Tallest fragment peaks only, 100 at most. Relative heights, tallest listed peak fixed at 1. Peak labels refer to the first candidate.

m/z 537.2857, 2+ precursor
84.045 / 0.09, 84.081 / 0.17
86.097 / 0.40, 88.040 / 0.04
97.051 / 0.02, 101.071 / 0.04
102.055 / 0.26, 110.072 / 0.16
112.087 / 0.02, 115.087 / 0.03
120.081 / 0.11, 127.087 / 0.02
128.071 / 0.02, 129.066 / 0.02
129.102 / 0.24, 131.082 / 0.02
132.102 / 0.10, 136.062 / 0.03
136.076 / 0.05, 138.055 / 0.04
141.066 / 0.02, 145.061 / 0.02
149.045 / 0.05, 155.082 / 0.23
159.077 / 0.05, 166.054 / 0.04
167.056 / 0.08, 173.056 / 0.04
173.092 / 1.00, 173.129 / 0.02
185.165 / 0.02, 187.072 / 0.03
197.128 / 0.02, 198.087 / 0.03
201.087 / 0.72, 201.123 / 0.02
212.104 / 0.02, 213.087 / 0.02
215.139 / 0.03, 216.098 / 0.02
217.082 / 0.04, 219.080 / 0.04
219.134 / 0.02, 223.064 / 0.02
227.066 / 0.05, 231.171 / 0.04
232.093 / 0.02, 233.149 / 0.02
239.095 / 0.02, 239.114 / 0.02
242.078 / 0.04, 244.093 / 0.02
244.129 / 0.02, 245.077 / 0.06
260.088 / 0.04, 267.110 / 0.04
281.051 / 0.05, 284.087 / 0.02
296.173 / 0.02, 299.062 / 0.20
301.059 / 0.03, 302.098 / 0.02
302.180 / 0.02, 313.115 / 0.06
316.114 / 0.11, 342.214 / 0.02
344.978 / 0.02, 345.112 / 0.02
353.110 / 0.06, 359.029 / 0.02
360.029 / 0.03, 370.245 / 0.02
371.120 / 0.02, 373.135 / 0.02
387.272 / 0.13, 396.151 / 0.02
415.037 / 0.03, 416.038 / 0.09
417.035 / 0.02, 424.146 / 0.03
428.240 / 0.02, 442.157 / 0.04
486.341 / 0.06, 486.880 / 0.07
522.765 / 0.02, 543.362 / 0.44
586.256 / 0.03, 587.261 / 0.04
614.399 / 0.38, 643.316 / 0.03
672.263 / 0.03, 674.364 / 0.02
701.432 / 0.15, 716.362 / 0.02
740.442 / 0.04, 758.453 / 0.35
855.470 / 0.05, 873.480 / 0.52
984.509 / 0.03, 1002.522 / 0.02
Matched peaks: 132.102 y(1) +L; 231.171 y(2) +V; 387.272 y(3) +R; 486.341 y(4) +V; 543.362 y(5) +G; 614.399 y(6) +A; 701.432 y(7) +S; 758.453 y(8) +G; 873.480 y(9) +D; 1002.522 y(10) +E; 201.087 b(2) +AE; 316.114 b(3) +D; 373.135 b(4) +G; 370.245 y(3)-NH3; 342.214 y(7)-H2O^2+; 740.442 y(8)-H2O; 855.470 y(9)-H2O; 428.240 y(9)-H2O^2+; 984.509 y(10)-H2O; 442.157 b(5)-H2O; 173.092 a(2); 101.071 int(AG-CO); 129.066 int(AG); 131.082 int(SA-CO); 141.066 int(SA-H2O); 145.061 int(GS); 159.077 int(SA); 173.056 int(DG); 198.087 int(GSA-H2O); 216.098 int(GSA); 217.082 int(ED-CO); 227.066 int(ED-H2O); 242.078 int(DGS-H2O); 245.077 int(ED); 260.088 int(DGS); 284.087 int(EDG-H2O); 302.098 int(EDG); 84.045 immonium E-H2O; 86.097 immonium L/I; 88.040 immonium D; 102.055 immonium E; 112.087 immonium R-NH3
Proposed peptide: AEDGSAGVRVL
ID confidence: confident
Modified residues: none | Molecular formula: C44H76N14O17 | Theoretical neutral mass: 1072.5513 Da | Backbone bonds with an ion: 10 of 10 | Source protein: Zinc finger CCCH-type with G patch domain-containing protein (ZGPAT, Q8N5A5) | Protein's organism: Homo sapiens

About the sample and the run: Organism: Homo sapiens. Sample conditions: strain: HAP1; material: cultured cells; extract: HLA class I immunopeptides (W6/32 immunoprecipitation). Sample preparation did not include digestion with a protease. Run on Q Exactive HF, fragmented with HCD.